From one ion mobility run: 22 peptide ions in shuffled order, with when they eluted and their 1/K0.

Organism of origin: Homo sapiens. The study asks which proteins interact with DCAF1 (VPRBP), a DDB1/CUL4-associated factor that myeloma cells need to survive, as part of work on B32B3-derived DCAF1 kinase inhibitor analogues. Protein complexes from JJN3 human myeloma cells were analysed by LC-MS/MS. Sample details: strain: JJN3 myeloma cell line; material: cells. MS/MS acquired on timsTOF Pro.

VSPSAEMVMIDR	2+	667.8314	70.7	0.945
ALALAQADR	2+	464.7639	42.1	0.824
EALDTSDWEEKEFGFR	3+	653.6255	88.8	0.893
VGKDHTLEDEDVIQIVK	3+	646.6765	68.5	0.838
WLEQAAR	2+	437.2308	42.4	0.778
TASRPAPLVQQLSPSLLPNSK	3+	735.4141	81.7	0.903
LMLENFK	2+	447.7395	59.1	0.785
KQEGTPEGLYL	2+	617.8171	65.8	0.918
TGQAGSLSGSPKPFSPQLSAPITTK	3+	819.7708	73.9	0.963
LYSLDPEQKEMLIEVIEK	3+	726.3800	98.2	0.912
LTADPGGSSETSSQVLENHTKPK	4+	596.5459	46.1	0.881
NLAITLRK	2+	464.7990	43.1	0.820
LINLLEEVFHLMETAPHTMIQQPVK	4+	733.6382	117.7	0.934
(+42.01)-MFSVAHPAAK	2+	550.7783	61.3	0.888
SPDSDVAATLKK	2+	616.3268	40.7	0.918
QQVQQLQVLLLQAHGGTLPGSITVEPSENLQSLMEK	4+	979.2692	107.3	1.095
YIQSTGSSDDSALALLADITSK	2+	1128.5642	108.2	1.259
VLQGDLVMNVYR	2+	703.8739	80.9	0.984
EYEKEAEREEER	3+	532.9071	14.0	0.808
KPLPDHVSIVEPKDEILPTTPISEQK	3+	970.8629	78.6	1.037
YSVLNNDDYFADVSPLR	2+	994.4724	97.8	1.175
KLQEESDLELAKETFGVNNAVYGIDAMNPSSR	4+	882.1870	96.6	1.083